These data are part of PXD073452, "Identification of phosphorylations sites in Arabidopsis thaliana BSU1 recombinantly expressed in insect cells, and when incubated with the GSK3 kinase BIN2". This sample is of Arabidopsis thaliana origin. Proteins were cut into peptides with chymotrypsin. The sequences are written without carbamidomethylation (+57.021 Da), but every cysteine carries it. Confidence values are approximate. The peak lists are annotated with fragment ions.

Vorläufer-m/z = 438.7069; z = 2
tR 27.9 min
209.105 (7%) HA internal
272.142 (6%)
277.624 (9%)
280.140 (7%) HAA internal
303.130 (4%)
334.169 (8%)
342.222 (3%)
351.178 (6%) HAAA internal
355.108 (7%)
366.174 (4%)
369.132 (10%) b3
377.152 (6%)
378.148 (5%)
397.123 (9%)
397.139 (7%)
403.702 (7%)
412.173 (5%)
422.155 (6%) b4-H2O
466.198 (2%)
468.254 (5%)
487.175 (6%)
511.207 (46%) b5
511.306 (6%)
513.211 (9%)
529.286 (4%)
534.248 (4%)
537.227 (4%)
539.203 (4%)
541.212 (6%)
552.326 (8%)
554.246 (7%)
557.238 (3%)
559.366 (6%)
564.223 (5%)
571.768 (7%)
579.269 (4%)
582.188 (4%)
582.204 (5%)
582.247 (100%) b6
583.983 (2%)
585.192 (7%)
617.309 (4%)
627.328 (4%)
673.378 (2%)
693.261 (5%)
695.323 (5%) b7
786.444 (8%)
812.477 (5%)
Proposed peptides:
1. ACHAAALY (fairly confident, 90%)
Calculated mass: 875.3960 Da
Precursor mass error: +3.7 ppm
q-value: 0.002
Observed mass: 875.399 Da
Cleavage: one end was not made by the enzyme